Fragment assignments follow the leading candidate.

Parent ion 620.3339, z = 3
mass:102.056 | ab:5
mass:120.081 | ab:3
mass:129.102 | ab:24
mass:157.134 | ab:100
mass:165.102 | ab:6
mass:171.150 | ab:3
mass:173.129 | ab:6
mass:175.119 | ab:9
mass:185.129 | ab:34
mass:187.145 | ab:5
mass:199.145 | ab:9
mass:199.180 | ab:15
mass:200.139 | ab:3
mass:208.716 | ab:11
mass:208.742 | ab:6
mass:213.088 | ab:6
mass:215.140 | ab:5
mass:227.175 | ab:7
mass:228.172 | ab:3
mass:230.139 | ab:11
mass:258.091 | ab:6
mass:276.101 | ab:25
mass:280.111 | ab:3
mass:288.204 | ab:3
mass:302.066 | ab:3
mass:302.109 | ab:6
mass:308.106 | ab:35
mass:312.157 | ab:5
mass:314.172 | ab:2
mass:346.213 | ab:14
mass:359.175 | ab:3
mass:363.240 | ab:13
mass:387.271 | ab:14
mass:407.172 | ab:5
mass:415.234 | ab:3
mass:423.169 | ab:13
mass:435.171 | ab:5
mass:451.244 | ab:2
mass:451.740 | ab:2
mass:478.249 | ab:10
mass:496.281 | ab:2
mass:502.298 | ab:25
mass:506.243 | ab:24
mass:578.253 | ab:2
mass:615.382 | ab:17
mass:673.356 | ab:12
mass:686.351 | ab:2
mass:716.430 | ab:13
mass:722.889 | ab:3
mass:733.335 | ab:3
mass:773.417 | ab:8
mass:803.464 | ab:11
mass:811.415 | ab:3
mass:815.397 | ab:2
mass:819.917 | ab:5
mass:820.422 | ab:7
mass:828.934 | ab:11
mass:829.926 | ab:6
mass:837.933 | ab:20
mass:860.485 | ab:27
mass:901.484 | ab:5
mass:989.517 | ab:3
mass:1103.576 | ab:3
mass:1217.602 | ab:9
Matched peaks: imm. E (102.056); a2 (157.134); y1 (175.119); b2 (185.129); int. TL-CO (187.145); int. TL (215.140); int. VK (228.172); y2 (288.204); b3 (314.172); y3 (387.271); b5-H2O (496.281); y4 (502.298); y5 (615.382); y12²⁺ (673.356); y6 (716.430); y13²⁺ (722.889); y14²⁺ (773.417); y7 (803.464); y15-H2O²⁺ (828.934); y15²⁺ (837.933); y8 (860.485); y9 (989.517); y10 (1103.576); y11 (1217.602)
Candidate: AIETVKNNEGSTLDVLR, probability 99%
PTMs: none
Chemical formula: C78H135N23O29
Error: +0.1 ppm
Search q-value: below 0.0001
Protein: Universal stress protein (BSQ49_00220, A0A3Q8CKZ3)
Measured neutral mass: 1857.980 Da
Stretches of unproven order: A1-I2

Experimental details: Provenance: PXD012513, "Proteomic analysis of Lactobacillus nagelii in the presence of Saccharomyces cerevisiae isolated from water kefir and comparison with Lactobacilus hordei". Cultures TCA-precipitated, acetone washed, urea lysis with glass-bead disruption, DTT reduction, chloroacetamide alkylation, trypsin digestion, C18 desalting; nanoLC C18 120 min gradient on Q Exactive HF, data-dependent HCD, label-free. Experimental condition: organism: Liquorilactobacillus hordei; strain: TMW 1.1822; material: whole culture cells; treatment: none (single culture); time: 10 hour; medium: water kefir medium. Digestion of the proteins employed trypsin. Mass spectrometer: Q Exactive HF. Fragmentation method: HCD.